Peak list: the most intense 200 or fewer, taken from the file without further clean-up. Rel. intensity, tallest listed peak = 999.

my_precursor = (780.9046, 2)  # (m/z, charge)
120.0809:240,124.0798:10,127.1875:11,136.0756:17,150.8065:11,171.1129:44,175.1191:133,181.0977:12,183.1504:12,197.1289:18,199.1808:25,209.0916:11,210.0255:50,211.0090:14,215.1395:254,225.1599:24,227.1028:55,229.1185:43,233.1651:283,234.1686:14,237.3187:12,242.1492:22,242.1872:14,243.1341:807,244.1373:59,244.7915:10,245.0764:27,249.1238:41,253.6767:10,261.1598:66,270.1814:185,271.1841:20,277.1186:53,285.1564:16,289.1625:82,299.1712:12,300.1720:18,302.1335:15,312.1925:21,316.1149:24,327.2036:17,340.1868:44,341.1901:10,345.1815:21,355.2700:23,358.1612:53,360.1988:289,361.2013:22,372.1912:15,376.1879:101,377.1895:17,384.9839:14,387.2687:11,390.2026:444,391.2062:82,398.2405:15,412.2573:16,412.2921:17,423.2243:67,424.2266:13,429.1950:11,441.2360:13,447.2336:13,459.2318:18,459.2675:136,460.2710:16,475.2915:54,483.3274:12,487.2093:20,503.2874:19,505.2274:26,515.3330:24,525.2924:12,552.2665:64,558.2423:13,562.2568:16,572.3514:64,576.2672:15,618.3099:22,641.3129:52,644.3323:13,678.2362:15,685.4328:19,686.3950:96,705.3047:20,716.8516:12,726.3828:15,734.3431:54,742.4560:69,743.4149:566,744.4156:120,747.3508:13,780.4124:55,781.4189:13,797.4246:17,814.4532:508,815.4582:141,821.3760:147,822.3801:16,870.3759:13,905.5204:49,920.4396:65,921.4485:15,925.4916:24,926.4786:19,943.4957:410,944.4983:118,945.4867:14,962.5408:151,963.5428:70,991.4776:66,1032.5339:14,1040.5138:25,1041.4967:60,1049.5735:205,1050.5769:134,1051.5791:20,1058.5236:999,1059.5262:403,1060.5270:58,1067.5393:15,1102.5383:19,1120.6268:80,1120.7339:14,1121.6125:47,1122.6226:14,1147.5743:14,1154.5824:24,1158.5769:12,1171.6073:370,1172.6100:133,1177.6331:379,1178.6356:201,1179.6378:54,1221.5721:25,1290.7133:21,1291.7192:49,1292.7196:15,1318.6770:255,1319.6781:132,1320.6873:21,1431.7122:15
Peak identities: 175.12 y1 +R, 289.16 y2 +N, 360.20 y3 +A, 459.27 y4 +V, 572.35 y5 +L, 686.40 y6 +N, 743.41 y7 +G, 814.45 y8 +A, 943.50 y9 +E, 1058.52 y10 +D, 1171.61 y11 +I, 1318.68 y12 +F, 243.13 b2 +LE, 390.20 b3 +F, 503.29 b4 +I, 618.31 b5 +D, 747.35 b6 +E, 1102.54 b10, 726.38 y7-NH3, 797.42 y8-NH3, 925.49 y9-H2O, 1040.51 y10-H2O, 1041.50 y10-NH3, 1154.58 y11-NH3, 372.19 b3-H2O, 215.14 a2, 475.29 a4, 171.11 int. VA, 229.12 int. ID, 233.17 int. FI-CO, 245.08 int. DE, 249.12 int. EF-CO, 261.16 int. FI, 277.12 int. EF, 285.16 int. GNL, 316.11 int. DEA, 327.20 int. NLV, 358.16 int. IDE, 376.19 int. FID, 398.24 int. NLVA, 429.20 int. IDEA, 505.23 int. EFID, 120.08 F immonium, 234.17 int. FI-CO isotope, 244.14 b2 isotope, 361.20 y3 isotope, 377.19 int. FID isotope, 391.21 b3 isotope, 460.27 y4 isotope, 744.42 y7 isotope, 815.46 y8 isotope, 944.50 y9 isotope, 1059.53 y10 isotope, 1060.53 y10 2nd isotope, 1172.61 y11 isotope, 1319.68 y12 isotope, 1320.69 y12 2nd isotope
Assignment: LEFIDEAGNLVANR
Confidence in the match: 0.99
Theoretical neutral mass: 1559.7944 Da; Explained intensity: 71%; Source protein: Slr1624 protein (slr1624, P74339); Taxon: Synechocystis sp.; Precursor neutral mass: 1559.795 Da; Order not fixed by the main ion series: L1-E2
Probable co-eluting peptide: VGIIGASGYGGIQLVR [z=2] - 270.18 b3, 387.27 y3, 515.33 y4, 685.43 y6, 742.46 y7, 905.52 y8, 962.54 y9, 1049.57 y10, 1177.63 y12, 1290.71 y13

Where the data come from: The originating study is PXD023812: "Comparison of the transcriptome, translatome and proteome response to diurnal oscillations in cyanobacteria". Species: Synechocystis sp. PCC 6803 substr. GT-I. Sample conditions: strain: PCC 6803 substrain GT-I; material: cells; medium: BG-11; setting: turbidostat photobioreactor, artificial day-night light regime, 7% CO2. The proteins underwent trypsin digestion. The instrument was Q Exactive HF, and the fragmentation method was HCD.